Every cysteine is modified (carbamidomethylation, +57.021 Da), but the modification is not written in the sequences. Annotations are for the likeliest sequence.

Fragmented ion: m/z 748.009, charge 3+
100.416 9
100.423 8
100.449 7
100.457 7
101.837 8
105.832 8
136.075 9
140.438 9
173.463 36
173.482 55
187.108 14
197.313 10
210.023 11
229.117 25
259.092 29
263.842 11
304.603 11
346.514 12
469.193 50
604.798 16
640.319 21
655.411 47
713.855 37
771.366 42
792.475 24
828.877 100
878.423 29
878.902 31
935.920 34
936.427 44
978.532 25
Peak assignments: 655.411 (y7+), 792.475 (y8+ +H), 978.532 (y10+ +DA), 604.798 (y12++ +DD), 640.319 (y13++ +A), 713.855 (y14++ +F), 771.366 (y15++ +D), 828.877 (y16++ +D), 878.423 (y17++ +V), 935.920 (y18++ +D), 259.092 (b2+ +EE), 469.193 (b4-H2O+), 229.117 (int ID), 936.427 (y18++ iso1)
Candidate sequences:
1. EEIDVDDFADDDAHPVVAAAK (confident, 99%)
Modifications: none
Molecular formula: C96H144N24O38
Calculated monoisotopic mass: 2241.0073 Da
Backbone bonds with an ion: 11 of 20
From protein: DUF1682 family protein (SJAG_03930, B6K5F5)
Position in protein: 16-36
Organism: Schizosaccharomyces japonicus
Neutral mass: 2241.005 Da

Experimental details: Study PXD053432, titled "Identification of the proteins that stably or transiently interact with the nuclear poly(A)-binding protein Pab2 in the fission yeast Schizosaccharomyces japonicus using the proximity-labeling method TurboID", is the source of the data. Origin (species): Schizosaccharomyces japonicus. Conditions of this sample: material: vegetative cells; genotype: Pab2-TurboID fusion; treatment: bait: Pab2-TurboID proximity labeling; extract: streptavidin enrichment of biotinylated proteins. The peptides result from digestion with trypsin. For these measurements the instrument was Orbitrap Fusion and fragmentation was done by HCD.